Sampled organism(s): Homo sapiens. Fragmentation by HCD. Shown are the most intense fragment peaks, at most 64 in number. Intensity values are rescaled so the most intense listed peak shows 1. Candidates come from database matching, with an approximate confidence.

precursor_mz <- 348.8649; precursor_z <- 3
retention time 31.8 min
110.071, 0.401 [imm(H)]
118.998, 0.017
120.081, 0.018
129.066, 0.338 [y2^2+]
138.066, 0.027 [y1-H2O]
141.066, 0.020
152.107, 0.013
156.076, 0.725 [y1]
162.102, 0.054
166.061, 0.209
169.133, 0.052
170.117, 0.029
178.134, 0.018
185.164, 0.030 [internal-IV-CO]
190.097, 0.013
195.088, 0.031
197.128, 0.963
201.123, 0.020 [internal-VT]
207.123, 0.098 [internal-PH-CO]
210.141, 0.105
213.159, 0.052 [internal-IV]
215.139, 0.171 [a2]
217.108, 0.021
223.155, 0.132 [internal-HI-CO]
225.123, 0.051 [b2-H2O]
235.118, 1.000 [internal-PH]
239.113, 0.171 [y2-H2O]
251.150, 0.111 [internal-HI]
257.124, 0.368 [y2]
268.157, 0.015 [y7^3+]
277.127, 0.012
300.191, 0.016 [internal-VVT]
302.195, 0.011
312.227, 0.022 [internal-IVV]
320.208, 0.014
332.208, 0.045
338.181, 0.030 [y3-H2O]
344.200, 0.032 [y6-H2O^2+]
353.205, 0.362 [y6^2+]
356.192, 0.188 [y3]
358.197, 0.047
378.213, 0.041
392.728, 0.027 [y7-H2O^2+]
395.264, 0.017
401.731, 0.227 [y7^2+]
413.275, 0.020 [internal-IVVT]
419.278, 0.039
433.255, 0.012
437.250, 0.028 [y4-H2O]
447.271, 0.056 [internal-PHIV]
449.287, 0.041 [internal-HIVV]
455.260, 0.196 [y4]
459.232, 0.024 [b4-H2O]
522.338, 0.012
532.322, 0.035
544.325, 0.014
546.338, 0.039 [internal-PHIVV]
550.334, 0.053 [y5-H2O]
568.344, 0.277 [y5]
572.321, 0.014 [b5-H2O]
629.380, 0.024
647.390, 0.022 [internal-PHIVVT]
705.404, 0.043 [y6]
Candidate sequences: {"EIPHIVVTH": "very high"}
Error: -3.4 ppm
Matched intensity: 74%
Bond coverage: 7 of 8
From protein: Protein FAM200C (FAM200C, Q8IZ13)
Species: Homo sapiens
Stretches of unproven order: E1-I2